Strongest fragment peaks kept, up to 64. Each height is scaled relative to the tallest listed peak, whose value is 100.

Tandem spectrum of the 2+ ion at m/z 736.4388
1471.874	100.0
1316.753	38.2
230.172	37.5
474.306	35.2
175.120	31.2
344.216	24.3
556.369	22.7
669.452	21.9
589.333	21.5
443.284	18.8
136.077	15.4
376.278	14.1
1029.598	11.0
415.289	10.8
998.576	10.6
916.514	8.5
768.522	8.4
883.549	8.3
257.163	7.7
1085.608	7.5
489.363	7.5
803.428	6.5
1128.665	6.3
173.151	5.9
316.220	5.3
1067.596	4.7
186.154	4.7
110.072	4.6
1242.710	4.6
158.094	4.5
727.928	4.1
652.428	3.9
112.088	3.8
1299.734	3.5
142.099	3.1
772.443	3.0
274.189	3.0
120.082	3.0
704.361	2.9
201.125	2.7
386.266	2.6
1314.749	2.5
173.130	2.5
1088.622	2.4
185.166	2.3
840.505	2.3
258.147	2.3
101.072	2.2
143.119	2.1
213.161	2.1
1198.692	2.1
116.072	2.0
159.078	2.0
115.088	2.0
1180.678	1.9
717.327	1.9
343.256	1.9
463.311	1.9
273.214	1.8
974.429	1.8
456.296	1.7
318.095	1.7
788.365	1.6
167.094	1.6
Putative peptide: (+229.16)-NVLIVDDSIVR (99%)
PTMs: a TMT 6/10/11-plex tag on the N-terminus; Chemical formula: C62[13C]4H115N16[15N]O20; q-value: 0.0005; Observed mass: 1470.863 Da
Ion assignments: 112.088 imm R-NH3, 158.094 y1-NH3, 173.130 int(SI-CO), 175.120 y1, 185.166 int(VL-CO), 201.125 int(SI), 213.161 int(VL), 230.172 intact tag, 257.163 y2-NH3, 274.189 y2, 316.220 a1, 318.095 int(DDS), 344.216 b1, 415.289 a2, 443.284 b2, 456.296 y4-H2O, 474.306 y4, 556.369 b3, 589.333 y5, 652.428 b4-NH3, 669.452 b4, 704.361 y6, 727.928 prec-NH3 2+, 768.522 b5, 803.428 y7, 883.549 b6, 916.514 y8, 998.576 b7, 1029.598 y9, 1067.596 b8-H2O, 1085.608 b8, 1128.665 y10, 1180.678 b9-H2O, 1198.692 b9, 1471.874 prec

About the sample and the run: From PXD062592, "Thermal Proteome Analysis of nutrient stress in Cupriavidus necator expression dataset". Sample: Cupriavidus necator H16. Sample conditions: strain: H16; material: cells. Digestion of the proteins employed trypsin. The mass spectrometer was Q Exactive. Fragments with a clear isotope pattern were recalculated as singly charged ions.